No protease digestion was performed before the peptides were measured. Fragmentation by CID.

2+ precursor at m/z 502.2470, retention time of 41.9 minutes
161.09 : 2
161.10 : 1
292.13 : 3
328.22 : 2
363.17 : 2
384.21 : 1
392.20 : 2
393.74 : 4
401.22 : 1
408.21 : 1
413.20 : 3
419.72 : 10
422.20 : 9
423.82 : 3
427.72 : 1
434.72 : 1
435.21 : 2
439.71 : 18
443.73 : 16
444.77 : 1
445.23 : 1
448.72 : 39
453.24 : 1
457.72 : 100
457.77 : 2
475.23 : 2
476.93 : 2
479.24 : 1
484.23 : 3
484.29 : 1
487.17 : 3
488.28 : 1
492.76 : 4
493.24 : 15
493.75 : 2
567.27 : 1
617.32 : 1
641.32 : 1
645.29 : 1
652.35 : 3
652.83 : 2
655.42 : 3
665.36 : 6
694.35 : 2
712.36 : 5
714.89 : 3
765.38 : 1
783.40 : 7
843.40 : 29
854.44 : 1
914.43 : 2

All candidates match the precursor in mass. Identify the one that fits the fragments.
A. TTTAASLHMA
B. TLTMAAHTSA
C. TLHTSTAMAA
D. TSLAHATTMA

C.

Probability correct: 98%
Labelled peaks: 292.13 = y3, 363.17 = y4, 413.20 = b8-H2O++, 422.20 = b8++, 448.72 = b9-H2O++, 453.24 = b4, 457.72 = b9++, 493.24 = precursor-H2O++, 641.32 = b6, 694.35 = b7-H2O, 712.36 = b7, 843.40 = b8, 914.43 = b9